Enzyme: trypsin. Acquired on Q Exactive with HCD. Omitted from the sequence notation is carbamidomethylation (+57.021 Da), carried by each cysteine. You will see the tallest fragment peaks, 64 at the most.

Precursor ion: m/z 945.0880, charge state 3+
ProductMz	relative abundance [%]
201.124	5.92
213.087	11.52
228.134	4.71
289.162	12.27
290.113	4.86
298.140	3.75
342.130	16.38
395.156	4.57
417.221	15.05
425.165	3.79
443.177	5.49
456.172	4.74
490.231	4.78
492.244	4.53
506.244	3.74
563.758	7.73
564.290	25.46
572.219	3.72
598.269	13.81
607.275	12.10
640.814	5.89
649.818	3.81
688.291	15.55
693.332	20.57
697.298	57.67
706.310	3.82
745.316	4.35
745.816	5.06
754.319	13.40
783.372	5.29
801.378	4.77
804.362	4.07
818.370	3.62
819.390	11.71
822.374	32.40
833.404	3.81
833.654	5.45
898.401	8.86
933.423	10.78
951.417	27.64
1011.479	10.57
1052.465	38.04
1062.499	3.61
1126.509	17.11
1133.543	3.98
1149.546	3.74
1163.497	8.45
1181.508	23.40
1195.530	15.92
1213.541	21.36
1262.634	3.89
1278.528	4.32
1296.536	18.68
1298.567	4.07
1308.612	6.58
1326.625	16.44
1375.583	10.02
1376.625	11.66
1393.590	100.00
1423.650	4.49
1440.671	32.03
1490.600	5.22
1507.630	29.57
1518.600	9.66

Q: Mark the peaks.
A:
- y11, 1393.59
- y11++, 697.30
- y8, 1052.47
- y6, 822.37
- b13, 1440.67
- y12, 1507.63
- y7, 951.42
- y4, 564.29
- y9, 1181.51
- b11, 1213.54
- y5, 693.33
- y10, 1296.54
- b10, 1126.51
- b12, 1326.63
- int PDE, 342.13
- b11-H2O, 1195.53
- y11-H2O++, 688.29
- y3, 417.22
- b11-H2O++, 598.27
- y12++, 754.32
- y2, 289.16
- b11++, 607.28
- int PD, 213.09
- b9, 1011.48
- y11-H2O, 1375.58
- b8, 898.40
- b10++, 563.76
- b12-H2O, 1308.61
- int SL, 201.12
- int PDET, 443.18
- b7, 783.37
- y12-NH3, 1490.60
- y12-H2O++ isotope, 745.82
- b3-H2O, 290.11
- b5-H2O, 490.23
- int NPDE, 456.17
- int IN, 228.13
- b4, 395.16
- b13-NH3, 1423.65
- y12-H2O++, 745.32
- y10-H2O, 1278.53
- y6-H2O, 804.36
- b12-CH4SO, 1262.63
- b11-CH4SO, 1149.55
- b9++, 506.24
- int PDETE, 572.22
- b15-NH3++, 818.37

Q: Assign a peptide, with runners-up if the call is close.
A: GSYSLKM(ox)DLDSINPDETEEEFQNR (prob. 0.99)